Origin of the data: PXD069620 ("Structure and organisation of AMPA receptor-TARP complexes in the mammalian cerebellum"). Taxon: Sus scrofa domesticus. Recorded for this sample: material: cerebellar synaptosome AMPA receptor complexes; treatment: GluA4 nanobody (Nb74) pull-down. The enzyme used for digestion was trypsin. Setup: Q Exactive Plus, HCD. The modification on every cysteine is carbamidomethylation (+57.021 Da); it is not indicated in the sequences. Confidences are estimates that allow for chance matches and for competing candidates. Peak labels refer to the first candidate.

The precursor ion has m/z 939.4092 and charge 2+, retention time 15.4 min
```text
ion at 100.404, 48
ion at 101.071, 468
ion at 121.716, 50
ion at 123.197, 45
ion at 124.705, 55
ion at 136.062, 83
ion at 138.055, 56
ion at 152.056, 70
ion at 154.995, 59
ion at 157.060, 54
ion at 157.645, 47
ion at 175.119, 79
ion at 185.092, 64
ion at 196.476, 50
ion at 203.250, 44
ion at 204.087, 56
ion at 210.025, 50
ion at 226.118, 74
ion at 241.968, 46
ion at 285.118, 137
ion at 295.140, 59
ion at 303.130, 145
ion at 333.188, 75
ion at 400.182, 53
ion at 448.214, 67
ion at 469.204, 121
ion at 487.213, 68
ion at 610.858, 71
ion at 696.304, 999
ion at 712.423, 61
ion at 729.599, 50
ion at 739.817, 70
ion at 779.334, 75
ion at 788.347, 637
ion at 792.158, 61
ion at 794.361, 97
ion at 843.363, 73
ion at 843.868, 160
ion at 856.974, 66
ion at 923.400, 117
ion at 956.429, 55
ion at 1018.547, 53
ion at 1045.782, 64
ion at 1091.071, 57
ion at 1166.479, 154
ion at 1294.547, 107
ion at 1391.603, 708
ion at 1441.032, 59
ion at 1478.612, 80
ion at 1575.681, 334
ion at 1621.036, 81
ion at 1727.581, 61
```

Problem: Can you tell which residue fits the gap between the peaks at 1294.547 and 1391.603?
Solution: The spacing of 97.056 matches proline (P), whose residue mass is 97.053.

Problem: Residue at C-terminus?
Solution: Arginine, i.e. R.

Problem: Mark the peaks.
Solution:
ion	m/z
y1+ +R	175.119
y3+ +SA	333.188
y4+ +D	448.214
y8+	794.361
y9+ +E	923.400
y11+ +NE	1166.479
y13+ +GA	1294.547
y14+ +P	1391.603
y14++	696.304
y15+ +S	1478.612
y15++	739.817
y16+ +P	1575.681
y16++	788.347
b3+ +SSQ	303.130
b4+ +P	400.182
b5+ +S	487.213
y16-H2O++	779.334
y17-H2O++	843.363
y17-NH3++	843.868
b2-H2O+	157.060
b3-H2O+	285.118
b5-H2O+	469.204
PS internal	185.092
QP internal	226.118
Q immonium	101.071

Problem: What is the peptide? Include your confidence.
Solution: {"SSQPSPGANEESSATDSAR": "99%"}

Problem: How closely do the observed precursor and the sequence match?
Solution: The calculated m/z is 939.4090, so the error is +0.2 ppm.

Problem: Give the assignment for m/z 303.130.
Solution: The peak at m/z 303.130 is the ion b3+, which here means the first 3 residues (SSQ), charge 1+.

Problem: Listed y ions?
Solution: y1, y3, y4, y8, y9, y11, y13, y14, y15 and y16.

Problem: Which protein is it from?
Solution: General vesicular transport factor p115 (A0A480JSR1), residues 776 to 794 (other genes whose proteins hold it: 11).